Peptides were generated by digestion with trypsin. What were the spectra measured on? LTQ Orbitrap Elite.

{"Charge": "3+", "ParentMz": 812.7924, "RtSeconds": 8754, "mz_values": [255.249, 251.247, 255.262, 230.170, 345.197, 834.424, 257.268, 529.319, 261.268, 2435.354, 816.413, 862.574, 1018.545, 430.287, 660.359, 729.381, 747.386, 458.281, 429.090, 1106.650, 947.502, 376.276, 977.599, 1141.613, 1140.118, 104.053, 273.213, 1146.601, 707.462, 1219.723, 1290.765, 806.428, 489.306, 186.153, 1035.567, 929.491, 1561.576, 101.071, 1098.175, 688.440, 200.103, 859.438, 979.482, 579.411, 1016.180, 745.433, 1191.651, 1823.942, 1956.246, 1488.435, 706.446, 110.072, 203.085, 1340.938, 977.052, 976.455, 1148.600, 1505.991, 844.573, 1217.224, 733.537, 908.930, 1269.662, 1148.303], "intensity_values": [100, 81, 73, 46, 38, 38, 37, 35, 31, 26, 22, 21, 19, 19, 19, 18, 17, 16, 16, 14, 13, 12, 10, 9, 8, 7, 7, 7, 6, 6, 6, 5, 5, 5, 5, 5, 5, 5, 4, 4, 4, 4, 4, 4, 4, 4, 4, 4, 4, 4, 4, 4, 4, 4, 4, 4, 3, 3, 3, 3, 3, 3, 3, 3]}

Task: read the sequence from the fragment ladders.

The precursor's neutral mass is 2435.355 Da, given m/z 812.7924 and charge 3+.

y ladder as read from the C-terminus, with water plus a proton (19.018) as the base:
y1 376.276: +357.258 = K(+229.16)
y2 733.537: +357.261 = K(+229.16)
y3 862.574: +129.037 = E
y4 977.599: +115.025 = D
y5 1106.650: +129.051 = E
y6 1219.723: +113.073 = L/I
y7 1290.765: +71.042 = A
From the end of the y ladder to the whole peptide (MH+): 1145.60 = an unassigned stretch

b ions in order from the N-terminus, measured from a proton (1.007):
b1 345.197: +344.190 = D with the terminal +229.16
b2 458.281: +113.084 = L/I
b3 529.319: +71.038 = A
b4 660.359: +131.040 = M
b5 747.386: +87.027 = S
b6 834.424: +87.038 = S
b7 947.502: +113.078 = L/I
b8 1018.545: +71.043 = A
b9 1146.601: +128.056 = Q

The matched sequence, (tmt)-DIAMSSLAQAIEDEK(tmt)K(tmt), has a theoretical mass of 2435.355 Da. The mass differences alone cannot distinguish L from I.

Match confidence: 99%
Fragment assignments: 230.17 whole tag; 345.20 b1; 834.42 b6; 529.32 b3; 816.41 b6-H2O; 862.57 y3; 1018.55 b8; 430.29 a2; 660.36 b4; 729.38 b5-H2O; 747.39 b5; 458.28 b2; 1106.65 y5; 947.50 b7; 376.28 y1; 977.60 y4; 104.05 immonium M; 1146.60 b9; 1219.72 y6; 1290.77 y7; 806.43 a6; 489.31 y4^2; 929.49 b7-H2O; 101.07 immonium Q; 745.43 y9^2; 844.57 y3-H2O; 733.54 y2